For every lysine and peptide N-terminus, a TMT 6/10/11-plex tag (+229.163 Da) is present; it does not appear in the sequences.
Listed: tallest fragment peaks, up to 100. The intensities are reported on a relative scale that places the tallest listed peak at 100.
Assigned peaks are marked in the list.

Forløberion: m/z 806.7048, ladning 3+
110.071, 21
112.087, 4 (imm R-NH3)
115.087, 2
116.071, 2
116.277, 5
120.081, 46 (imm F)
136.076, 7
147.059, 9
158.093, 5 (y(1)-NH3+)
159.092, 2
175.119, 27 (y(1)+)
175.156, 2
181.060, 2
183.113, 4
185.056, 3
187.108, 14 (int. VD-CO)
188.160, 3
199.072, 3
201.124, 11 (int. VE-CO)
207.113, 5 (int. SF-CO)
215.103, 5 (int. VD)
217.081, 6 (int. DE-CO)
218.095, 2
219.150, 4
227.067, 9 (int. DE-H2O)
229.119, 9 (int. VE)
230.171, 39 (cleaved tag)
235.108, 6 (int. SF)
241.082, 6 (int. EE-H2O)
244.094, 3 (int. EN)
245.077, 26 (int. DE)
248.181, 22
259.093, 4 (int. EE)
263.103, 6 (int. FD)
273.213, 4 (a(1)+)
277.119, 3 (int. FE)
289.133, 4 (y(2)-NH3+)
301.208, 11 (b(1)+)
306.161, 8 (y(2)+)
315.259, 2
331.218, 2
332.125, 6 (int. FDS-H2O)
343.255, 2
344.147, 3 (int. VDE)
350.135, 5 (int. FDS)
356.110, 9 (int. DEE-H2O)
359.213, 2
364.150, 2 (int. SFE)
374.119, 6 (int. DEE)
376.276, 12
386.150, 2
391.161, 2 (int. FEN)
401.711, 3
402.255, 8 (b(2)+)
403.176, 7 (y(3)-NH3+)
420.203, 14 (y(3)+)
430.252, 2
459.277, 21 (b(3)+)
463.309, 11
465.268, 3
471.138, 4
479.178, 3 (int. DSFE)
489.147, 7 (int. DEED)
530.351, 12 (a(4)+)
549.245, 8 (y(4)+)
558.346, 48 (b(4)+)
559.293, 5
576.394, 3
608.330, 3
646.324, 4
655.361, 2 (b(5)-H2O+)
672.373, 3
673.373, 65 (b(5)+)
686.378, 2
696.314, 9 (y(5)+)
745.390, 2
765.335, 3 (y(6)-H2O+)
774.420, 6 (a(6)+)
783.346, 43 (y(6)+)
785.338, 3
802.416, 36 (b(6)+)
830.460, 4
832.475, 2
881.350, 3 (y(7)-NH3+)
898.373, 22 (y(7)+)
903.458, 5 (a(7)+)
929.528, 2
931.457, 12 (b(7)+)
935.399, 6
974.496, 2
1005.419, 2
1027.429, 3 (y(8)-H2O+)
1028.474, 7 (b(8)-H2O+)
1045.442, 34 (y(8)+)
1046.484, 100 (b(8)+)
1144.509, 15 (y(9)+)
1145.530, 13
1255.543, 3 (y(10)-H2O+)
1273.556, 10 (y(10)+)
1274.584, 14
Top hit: ATGVDEEDVEVFDSFENMR [99%]
Molecular formula: C100[13C]4H157N24[15N]O39S | Error: +1.2 ppm | Intensity explained: 79% | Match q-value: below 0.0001 | From protein: FAST kinase domain-containing protein 5, mitochondrial (FASTKD5, Q7L8L6) | Residues: 98-116

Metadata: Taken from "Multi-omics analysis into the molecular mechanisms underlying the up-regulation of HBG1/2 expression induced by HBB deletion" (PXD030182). The sample under study is from Homo sapiens. Experimental condition: strain: HUDEP2; material: cells; mixed conditions: wild type and HBB knockout. The proteins underwent trypsin digestion. Setup: LTQ Orbitrap, HCD.